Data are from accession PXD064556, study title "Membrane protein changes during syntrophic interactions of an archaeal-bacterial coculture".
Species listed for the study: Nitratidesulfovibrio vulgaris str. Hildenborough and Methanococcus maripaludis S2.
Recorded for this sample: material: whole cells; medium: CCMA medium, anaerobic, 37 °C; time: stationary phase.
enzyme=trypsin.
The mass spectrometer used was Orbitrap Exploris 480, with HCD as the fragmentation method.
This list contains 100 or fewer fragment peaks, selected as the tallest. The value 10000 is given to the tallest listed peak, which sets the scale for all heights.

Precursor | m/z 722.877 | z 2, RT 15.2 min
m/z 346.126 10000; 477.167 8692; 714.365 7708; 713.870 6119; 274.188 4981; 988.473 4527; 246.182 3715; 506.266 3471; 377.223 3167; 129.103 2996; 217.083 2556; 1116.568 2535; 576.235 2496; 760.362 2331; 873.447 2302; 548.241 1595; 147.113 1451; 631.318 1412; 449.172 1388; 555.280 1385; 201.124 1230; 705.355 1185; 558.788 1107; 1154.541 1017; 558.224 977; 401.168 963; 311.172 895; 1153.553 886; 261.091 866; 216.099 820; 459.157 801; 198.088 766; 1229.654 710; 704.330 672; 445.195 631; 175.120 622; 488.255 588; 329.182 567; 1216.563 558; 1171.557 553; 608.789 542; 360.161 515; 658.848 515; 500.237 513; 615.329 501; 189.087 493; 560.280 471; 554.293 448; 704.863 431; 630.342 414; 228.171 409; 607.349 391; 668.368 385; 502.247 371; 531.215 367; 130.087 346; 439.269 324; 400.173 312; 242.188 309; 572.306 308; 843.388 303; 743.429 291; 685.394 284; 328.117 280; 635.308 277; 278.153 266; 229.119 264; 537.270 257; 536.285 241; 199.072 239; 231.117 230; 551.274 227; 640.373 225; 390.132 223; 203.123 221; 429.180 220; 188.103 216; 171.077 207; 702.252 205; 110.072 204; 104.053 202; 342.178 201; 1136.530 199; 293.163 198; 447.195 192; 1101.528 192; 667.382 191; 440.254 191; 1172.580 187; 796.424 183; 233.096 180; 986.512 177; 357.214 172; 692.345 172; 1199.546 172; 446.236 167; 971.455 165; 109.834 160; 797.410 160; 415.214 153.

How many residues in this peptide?
The peptide has 13 residues.

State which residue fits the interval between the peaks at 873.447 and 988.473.
The distance between the peaks is 115.026, which fits the residue mass of aspartate (D), 115.027.

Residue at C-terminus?
R = arginine.

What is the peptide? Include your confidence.
QSIKDIEANGDVR
How sure: near certain

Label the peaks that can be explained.
y1 175.120
a2 188.103
b2-H2O 198.088
b2-NH3 199.072
internal SI 201.124
b2 216.099
internal DI 229.119
internal IK 242.188
y2 274.188
b3-H2O 311.172
b3 329.182
internal IKD 357.214
b4-H2O 439.269
b4-NH3 440.254
y4 446.236
b5-H2O 554.293
b5-NH3 555.280
y10++ 558.788
y5 560.280
b5 572.306
y11++ 615.329
y6 631.318
y12++ 658.848
b6-H2O 667.382
b6-NH3 668.368
b6 685.394
parent-H2O++ 713.870
parent-NH3++ 714.365
y7 760.362
b7-H2O 796.424
b7-NH3 797.410
y8 873.447
y9-NH3 971.455
y9 988.473
y10 1116.568
b11-H2O 1153.553
b11-NH3 1154.541
b11 1171.557
y11 1229.654

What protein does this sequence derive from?
Nucleic acid-binding protein, putative (DVU_2141, Q72A56, Nitratidesulfovibrio vulgaris), residues 5 to 17.

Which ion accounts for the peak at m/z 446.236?
Identity of m/z 446.236: y4 - the last 4 residues (GDVR), charge 1+.